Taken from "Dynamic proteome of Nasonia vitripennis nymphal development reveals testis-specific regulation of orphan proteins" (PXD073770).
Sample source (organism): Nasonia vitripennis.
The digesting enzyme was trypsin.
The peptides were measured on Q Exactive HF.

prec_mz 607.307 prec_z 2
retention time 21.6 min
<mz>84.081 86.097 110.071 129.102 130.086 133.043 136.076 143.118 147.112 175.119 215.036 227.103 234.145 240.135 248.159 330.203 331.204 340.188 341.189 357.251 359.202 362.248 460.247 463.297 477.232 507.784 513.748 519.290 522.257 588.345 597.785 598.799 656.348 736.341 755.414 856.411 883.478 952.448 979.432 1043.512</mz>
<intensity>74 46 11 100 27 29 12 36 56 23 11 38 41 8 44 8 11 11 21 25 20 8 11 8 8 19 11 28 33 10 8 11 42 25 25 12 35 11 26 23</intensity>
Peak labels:
175.119	y1
519.290	y5
656.348	y6
755.414	y7
883.478	y9
1043.512	y10
522.257	y10^2
513.748	y10-NH3^2
143.118	a2
598.799	precursor-NH3^2
86.097	imm. L/I
110.071	imm. H
133.043	imm. C(cam)
First choice: GLC[Carbamidomethyl]GAVHTGVSR (99%)
Elemental formula: C49H84N18O16S | Calculated monoisotopic mass: 1212.6033 Da | Cleavages seen: 6 of 11 | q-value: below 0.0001 | From protein: ATP synthase subunit gamma (100115633, A0A7M6UG97) | Position in protein: 99-110 | Order not fixed by the main ion series: G1-L2, G4-A5, T8-S11